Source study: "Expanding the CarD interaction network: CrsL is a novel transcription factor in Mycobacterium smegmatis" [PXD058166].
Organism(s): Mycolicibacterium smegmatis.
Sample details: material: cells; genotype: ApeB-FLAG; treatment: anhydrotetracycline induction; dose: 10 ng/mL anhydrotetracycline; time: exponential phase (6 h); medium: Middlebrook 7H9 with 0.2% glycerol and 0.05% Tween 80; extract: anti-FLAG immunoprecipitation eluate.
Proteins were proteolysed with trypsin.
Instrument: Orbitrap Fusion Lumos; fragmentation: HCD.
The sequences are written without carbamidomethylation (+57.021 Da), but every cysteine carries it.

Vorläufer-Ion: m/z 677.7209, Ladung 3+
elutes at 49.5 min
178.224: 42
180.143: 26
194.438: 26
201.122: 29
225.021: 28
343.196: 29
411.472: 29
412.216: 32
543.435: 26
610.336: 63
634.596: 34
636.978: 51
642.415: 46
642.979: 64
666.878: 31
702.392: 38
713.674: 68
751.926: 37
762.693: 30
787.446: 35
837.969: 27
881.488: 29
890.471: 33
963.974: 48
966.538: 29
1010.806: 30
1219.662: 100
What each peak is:
y2-NH3	201.122
int. TAVA	343.196
y11++	610.336
y6	642.415
y12++	666.878
y13++	702.392
y14++	751.926
y15++	787.446
y16++	837.969
y17++	881.488
y19++	966.538
y11	1219.662
Peptide: VGLSTAVALPVEHDPITLAK, probability 0.90
Share of listed intensity explained: 46% | Bond coverage: 9 of 19 | Source protein: Luciferase-like domain-containing protein (MSMEG_5520, A0R3L9) | Location: 80-99 | Neutral mass: 2030.141 Da